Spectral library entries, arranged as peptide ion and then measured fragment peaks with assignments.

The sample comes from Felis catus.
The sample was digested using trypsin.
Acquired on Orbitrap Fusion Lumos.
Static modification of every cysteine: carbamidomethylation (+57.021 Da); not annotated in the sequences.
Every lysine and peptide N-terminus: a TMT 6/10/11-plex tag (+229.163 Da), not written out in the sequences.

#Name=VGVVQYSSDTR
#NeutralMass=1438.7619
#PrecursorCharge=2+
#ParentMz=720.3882
"m/z","intensité [%]","attribution"
"276.166","100","y2"
"1164.607","41","b9"
"230.169","39","tag ion"
"1282.630","28",""
"175.118","24","y1"
"1111.535","23","y10"
"485.328","23","b3"
"712.454","22","b5"
"1284.643","21",""
"584.396","19","b4"
"1281.626","15",""
"301.243","13","a1"
"1210.594","12",""
"386.259","12","b2"
"329.238","11","b1"
"457.332","10","a3"
"955.446","9","y8"
"504.240","9",""
"304.161","9",""
"875.517","8","b6"
"438.697","8",""
"688.395","7",""
"711.378","7","parent-H2O++"
"936.504","6",""
"259.140","6","y2-NH3"
"178.236","6",""
"1265.620","6",""
"962.549","5","b7"
"722.407","5",""
"520.229","5",""
"856.378","4","y7"
"1136.583","4",""
"695.304","4",""
"136.075","4","immonium Y"
"1047.511","4",""
"158.092","4","y1-NH3"
"1095.539","4",""
"1264.614","4",""
"232.140","4",""
"576.770","3",""
Reliability: confident, 99%

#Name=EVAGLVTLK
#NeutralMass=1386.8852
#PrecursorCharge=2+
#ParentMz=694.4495
"m/z","intensité [%]","attribution"
"230.170","100","tag ion"
"376.276","58","y1"
"178.237","49",""
"359.213","43","b1"
"248.181","38",""
"430.288","31",""
"859.586","31","y6"
"595.296","30",""
"586.341","29","b4"
"136.075","28",""
"798.496","27","b6"
"110.071","27",""
"699.422","25","b5"
"930.620","25","y7"
"1230.775","24",""
"458.284","24","b2"
"590.407","23","y3"
"689.473","22","y4"
"775.416","22",""
"1029.687","21","y8"
"489.359","21","y2"
"723.415","18",""
"315.258","17",""
"1233.764","17",""
"529.319","16","b3"
"1232.776","16",""
"1229.775","16",""
"292.129","15",""
"671.435","15",""
"331.218","15","a1"
"501.324","15","a3"
"899.539","14","b7"
"1234.123","14",""
"994.624","13",""
"722.913","13",""
"593.354","12",""
"176.159","12",""
"196.649","12",""
"310.634","12",""
"648.076","11",""
Reliability: confident, 99%

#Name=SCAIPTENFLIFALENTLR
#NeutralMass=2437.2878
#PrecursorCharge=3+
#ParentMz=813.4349
"m/z","intensité [%]","attribution"
"661.352","100","b4"
"963.523","55","y8"
"1076.606","32","y9"
"625.307","29",""
"1102.537","24","b8"
"548.269","23","b3"
"442.192","23","int. PTEN"
"120.080","21","immonium F"
"816.455","19","y7"
"745.418","16","y6"
"988.492","14","b7"
"632.335","12","y5"
"1189.690","12","y10"
"633.357","9","a4"
"503.293","9","y4"
"589.260","7","int. PTENF"
"1249.600","7","b9"
"175.118","6","y1"
"310.139","6","int. PTE-H2O"
"660.351","6",""
"859.453","5","b6"
"551.774","5",""
"1362.691","5","b10"
"328.150","4","int. PTE"
"520.274","4","a3"
"657.322","4",""
"234.122","4",""
"244.092","4","int. EN"
"288.202","4","y2"
"561.263","4",""
"199.107","4","int. PT"
"133.086","3",""
"230.170","3","tag ion"
"178.241","3",""
"136.075","3",""
"1058.512","3",""
"485.746","3",""
"261.159","3","int. FL"
"327.129","3",""
"946.498","3","y8-NH3"
Reliability: confident, 99%

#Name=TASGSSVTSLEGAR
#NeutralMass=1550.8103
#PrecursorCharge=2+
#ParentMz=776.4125
"m/z","intensité [%]","attribution"
"1394.681","100",""
"230.169","71","tag ion"
"303.176","50","y3"
"767.402","49","parent-H2O++"
"1397.683","43",""
"1221.597","40","y13"
"175.118","37","y1"
"1150.562","37","y12"
"331.216","34","b1"
"1393.678","32",""
"1322.643","31",""
"720.367","29","b6"
"754.397","27",""
"819.435","27","b7"
"1007.513","26","b9"
"1249.637","23","b11"
"402.253","21","b2"
"989.499","18","b9-H2O"
"303.220","18","a1"
"1063.526","17","y11"
"158.091","16","y1-NH3"
"919.477","15","y9"
"489.284","15","b3"
"1120.594","13","b10"
"1377.670","13",""
"1376.668","11",""
"286.150","11","y3-NH3"
"1102.586","11","b10-H2O"
"633.338","11","b5"
"1379.674","10",""
"692.371","8","a6"
"761.407","8",""
"548.341","8",""
"702.359","8","b6-H2O"
"632.332","8","y6"
"486.255","8",""
"415.193","8","y4-NH3"
"173.148","8",""
"791.441","7","a7"
"733.378","7","y7"
Reliability: confident, 99%